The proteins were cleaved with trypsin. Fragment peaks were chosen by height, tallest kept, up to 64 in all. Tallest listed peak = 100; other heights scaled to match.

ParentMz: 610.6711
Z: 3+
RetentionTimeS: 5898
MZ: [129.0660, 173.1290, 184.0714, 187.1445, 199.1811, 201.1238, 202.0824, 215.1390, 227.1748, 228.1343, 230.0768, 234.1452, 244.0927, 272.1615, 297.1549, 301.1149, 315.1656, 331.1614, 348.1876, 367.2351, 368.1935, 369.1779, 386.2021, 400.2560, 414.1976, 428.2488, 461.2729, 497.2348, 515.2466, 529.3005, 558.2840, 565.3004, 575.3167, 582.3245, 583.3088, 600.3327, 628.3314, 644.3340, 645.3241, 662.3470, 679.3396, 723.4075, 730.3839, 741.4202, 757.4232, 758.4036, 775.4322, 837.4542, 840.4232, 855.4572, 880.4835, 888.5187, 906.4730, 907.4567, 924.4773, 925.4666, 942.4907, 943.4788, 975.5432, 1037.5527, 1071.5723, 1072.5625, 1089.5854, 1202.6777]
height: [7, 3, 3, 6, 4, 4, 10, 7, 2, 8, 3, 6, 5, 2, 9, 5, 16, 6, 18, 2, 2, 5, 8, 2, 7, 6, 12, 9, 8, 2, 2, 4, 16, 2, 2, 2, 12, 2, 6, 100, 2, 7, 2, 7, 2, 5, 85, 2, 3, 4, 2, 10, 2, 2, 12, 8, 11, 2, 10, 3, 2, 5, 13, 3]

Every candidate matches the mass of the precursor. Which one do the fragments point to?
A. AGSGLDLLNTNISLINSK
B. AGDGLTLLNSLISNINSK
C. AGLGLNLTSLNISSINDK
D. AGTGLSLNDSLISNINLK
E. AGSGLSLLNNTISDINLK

B = AGDGLTLLNSLISNINSK. Number of matched b and y ions: 7 for A, 19 for B, 1 for C, 2 for D and 2 for E.

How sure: 0.99
Ions assigned: 129.0660 = b2+; 173.1290 = int. SL-CO; 184.0714 = int. NS-H2O; 187.1445 = int. LT-CO; 199.1811 = int. LL-CO; 201.1238 = int. SL; 202.0824 = int. NS; 215.1390 = int. LT; 227.1748 = int. LL; 228.1343 = int. LN; 230.0768 = int. GDG; 234.1452 = y2+; 244.0927 = b3+; 272.1615 = int. GLT; 297.1549 = int. LNS-H2O; 301.1149 = b4+; 315.1656 = int. LNS; 331.1614 = y3-NH3+; 348.1876 = y3+; 386.2021 = a5+; 414.1976 = b5+; 428.2488 = int. LLNS; 461.2729 = y4+; 497.2348 = b6-H2O+; 515.2466 = b6+; 558.2840 = y5-NH3+; 575.3167 = y5+; 600.3327 = a7+; 628.3314 = b7+; 644.3340 = y6-H2O+; 645.3241 = y6-NH3+; 662.3470 = y6+; 723.4075 = b8-H2O+; 741.4202 = b8+; 757.4232 = y7-H2O+; 758.4036 = y7-NH3+; 775.4322 = y7+; 837.4542 = b9-H2O+; 855.4572 = b9+; 888.5187 = y8+; 924.4773 = b10-H2O+; 925.4666 = b10-NH3+; 942.4907 = b10+; 975.5432 = y9+; 1071.5723 = y10-H2O+; 1072.5625 = y10-NH3+; 1089.5854 = y10+; 1202.6777 = y11+